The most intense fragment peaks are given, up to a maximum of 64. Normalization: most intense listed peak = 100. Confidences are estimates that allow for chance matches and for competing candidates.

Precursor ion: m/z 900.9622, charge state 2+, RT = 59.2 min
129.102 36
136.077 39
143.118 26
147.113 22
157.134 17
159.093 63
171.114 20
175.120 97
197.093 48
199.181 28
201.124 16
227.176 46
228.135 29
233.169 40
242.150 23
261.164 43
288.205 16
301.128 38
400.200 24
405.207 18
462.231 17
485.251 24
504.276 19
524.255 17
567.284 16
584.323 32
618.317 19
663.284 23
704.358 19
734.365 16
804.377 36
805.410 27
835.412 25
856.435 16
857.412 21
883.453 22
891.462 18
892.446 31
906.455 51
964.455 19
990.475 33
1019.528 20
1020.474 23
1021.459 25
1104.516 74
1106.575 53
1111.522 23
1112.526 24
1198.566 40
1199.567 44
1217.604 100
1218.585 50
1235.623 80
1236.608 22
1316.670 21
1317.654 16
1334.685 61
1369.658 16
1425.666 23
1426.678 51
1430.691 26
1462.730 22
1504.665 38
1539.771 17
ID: AIWNVINWE(cam)NVTER
Estimated confidence: 90%
Chemical formula: C81H121N23O24 | Monoisotopic mass: 1799.8955 Da | Precursor mass error: +8.0 ppm | Share of listed intensity explained: 34% | Backbone bonds with an ion: 10 of 13 | Protein: Superoxide dismutase [Mn], mitochondrial (SOD2, P04179) | Species: Homo sapiens | Measured neutral mass: 1799.910 Da | Residues whose order the peaks leave open: A1-W3, T12-E13
Marked peaks: 175.120 is y1 | 405.207 is y3 | 504.276 is y4 | 618.317 is y5 | 804.377 is y6 | 990.475 is y7 | 1104.516 is y8 | 1217.604 is y9 | 1316.670 is y10 | 1430.691 is y11 | 485.251 is b4 | 584.323 is b5 | 1199.567 is y9-H2O | 856.435 is y13-H2O++ | 567.284 is b5-NH3 | 157.134 is a2 | 892.446 is p-NH3++ | 400.200 is internal WNV | 159.093 is imm. W

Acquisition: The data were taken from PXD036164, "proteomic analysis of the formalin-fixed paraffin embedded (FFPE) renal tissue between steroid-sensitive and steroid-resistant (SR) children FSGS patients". Organism of origin: Homo sapiens. The peptides result from digestion with trypsin. Fragment spectra were generated by HCD and measured on Q Exactive HF.